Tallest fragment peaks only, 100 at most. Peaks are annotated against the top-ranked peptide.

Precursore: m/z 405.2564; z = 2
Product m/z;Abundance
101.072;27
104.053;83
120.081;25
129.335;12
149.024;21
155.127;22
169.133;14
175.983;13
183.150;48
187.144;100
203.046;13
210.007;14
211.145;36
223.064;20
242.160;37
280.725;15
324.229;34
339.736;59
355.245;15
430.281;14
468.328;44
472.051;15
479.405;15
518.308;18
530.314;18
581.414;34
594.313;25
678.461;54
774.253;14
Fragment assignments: 155.127 y1 +K(+8), 242.160 y2 +S, 355.245 y3 +I, 468.328 y4 +L, 581.414 y5 +I, 678.461 y6 +P, 339.736 y6(2+), 183.150 int(PI-CO), 211.145 int(PI), 324.229 int(PIL), 104.053 Imm-M
Proposed peptide: MPILISK(+8)
Probability: 0.99
Modified residues: a heavy SILAC label on K7; Calculated monoisotopic mass: 808.4972 Da; Precursor mass error: +1.3 ppm; Explained intensity: 54%; Cleavages seen: 6 of 6; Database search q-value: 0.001; Precursor neutral mass: 808.498 Da; Stretches of unproven order: none

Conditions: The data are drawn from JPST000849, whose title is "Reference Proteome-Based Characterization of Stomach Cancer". Sample: Homo sapiens. The enzyme used for digestion was trypsin. Instrument used: Q Exactive. Fragmentation used: HCD.